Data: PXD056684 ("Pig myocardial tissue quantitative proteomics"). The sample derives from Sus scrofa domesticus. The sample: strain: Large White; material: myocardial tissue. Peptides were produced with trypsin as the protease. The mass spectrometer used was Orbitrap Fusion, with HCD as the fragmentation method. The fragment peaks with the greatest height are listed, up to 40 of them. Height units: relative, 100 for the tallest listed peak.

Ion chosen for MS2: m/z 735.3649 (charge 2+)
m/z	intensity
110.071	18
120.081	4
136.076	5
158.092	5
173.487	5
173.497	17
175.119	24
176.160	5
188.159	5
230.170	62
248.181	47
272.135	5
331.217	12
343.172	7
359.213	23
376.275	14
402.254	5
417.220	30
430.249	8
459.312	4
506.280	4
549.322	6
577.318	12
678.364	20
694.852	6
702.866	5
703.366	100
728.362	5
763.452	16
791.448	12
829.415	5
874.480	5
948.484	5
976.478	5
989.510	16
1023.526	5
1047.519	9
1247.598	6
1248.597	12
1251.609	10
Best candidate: [TMT6plex]-EAFTIM[Oxidation]DQNR
Estimated confidence: 0.90
Competing matches: [TMT6plex]-EAFTLM[Oxidation]DQNR - 0.05
Mods: a TMT 6/10/11-plex tag on the N-terminus and oxidation on M6 | Calculated mass: 1468.7183 Da | Error: -2.1 ppm | Intensity explained: 66% | Cleavages seen: 7 of 9 | Precursor neutral mass: 1468.715 Da
Ions assigned, taking the likeliest candidate:
120.081: F immonium
158.092: y1-NH3
175.119: y1
230.170: cleaved tag
272.135: y2-NH3
331.217: a1
359.213: b1
402.254: a2
417.220: y3
430.249: b2
549.322: a3
577.318: b3
678.364: b4
703.366: prec-CH4SO++
763.452: a5
791.448: b5
829.415: y7-CH4SO
976.478: y8-CH4SO
989.510: b7-CH4SO
1047.519: y9-CH4SO